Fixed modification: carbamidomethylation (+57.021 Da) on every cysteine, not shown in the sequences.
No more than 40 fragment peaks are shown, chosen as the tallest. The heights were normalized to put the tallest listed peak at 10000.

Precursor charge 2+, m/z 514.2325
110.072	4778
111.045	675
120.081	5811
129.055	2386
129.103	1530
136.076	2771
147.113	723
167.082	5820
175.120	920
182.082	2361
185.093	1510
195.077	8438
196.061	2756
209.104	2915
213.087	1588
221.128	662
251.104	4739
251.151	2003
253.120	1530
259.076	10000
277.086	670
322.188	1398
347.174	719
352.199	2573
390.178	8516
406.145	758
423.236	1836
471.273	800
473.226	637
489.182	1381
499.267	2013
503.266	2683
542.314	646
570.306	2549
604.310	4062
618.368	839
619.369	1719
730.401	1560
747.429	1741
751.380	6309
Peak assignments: 110.072: Imm-H; 120.081: Imm-F; 136.076: Imm-Y; 182.082: y(1)+; 209.104: int. HA; 213.087: b(2)-CH4SO+; 251.151: int. IH; 253.120: y(2)+; 259.076: b(2)-H2O+; 277.086: b(2)+; 322.188: int. IHA; 352.199: int. TIH; 390.178: y(3)+; 406.145: b(3)-H2O+; 423.236: int. TIHA; 499.267: int. FTIH; 503.266: y(4)+; 604.310: y(5)+; 751.380: y(6)+
Candidates: {"EM[+15.9949]FTIHAY": "near certain, 99%"}
Modifications: oxidation on M2
Elemental formula: C47H66N10O14S
Monoisotopic mass: 1026.4481 Da
Bonds covered: 6 of 7
Precursor neutral mass: 1026.450 Da

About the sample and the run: In terms of species, the sample is from Homo sapiens. Fragmentation was carried out by HCD.